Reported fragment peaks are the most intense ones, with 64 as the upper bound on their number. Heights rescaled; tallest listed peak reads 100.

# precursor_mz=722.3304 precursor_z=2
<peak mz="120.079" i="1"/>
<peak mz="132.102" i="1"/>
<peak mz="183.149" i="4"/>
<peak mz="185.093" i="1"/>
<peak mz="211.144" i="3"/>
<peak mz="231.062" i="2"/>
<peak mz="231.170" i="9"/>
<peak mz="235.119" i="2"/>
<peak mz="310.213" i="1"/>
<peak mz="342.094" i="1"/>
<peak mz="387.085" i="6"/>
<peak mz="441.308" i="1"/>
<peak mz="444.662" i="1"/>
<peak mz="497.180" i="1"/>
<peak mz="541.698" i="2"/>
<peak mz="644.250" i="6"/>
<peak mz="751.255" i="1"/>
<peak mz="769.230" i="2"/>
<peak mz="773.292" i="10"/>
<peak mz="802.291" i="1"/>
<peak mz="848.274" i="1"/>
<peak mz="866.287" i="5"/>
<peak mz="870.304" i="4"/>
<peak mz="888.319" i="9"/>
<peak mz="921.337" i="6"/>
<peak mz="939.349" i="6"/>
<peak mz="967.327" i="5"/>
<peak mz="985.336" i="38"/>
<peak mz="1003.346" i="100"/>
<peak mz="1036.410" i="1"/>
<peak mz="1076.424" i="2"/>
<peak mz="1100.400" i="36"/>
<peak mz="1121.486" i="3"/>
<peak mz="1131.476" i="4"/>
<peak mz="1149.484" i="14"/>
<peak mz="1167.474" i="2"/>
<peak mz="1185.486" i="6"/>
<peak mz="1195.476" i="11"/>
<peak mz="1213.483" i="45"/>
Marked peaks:
- y1 +L, 132.102
- y2 +V, 231.170
- y4 +PL, 441.308
- b2 +HP, 235.119
- b4 +M(ox)D, 497.180
- b5 +F, 644.250
- b6 +E, 773.292
- b7 +D, 888.319
- b7++, 444.662
- b8 +D, 1003.346
- b9 +P, 1100.400
- b10 +L, 1213.483
- b7-H2O, 870.304
- b8-CH4SO, 939.349
- b8-H2O, 985.336
- b9-H2O++, 541.698
- b10-CH4SO, 1149.484
- b10-H2O, 1195.476
- a10, 1185.486
- internal PL-CO, 183.149
- internal PL, 211.144
- internal DD, 231.062
- internal PLV, 310.213
- internal PM(ox)DFED, 751.255
- F immonium, 120.079
Hits:
  HPM(ox)DFEDDPLVL | 99%
Modified residues: oxidation on M3; Molecular formula: C64H94N14O22S; Calculated mass: 1442.6388 Da; Explained intensity: 88%; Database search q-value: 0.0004; Measured neutral mass: 1442.646 Da; Order not shown by the fragments: H1-P2, M3-D4

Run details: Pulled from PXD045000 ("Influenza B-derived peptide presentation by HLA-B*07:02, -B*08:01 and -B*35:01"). The origin of the sample is Homo sapiens. Sample conditions: strain: C1R.B*35:01; material: B-lymphoblastoid cells; genotype: transfected with HLA-B*35:01; treatment: uninfected; extract: HLA class I peptides immunopurified with W6/32 antibody; fraction: pool 4. Digestion: none; peptides measured without protease treatment. The mass spectrometer was Q Exactive.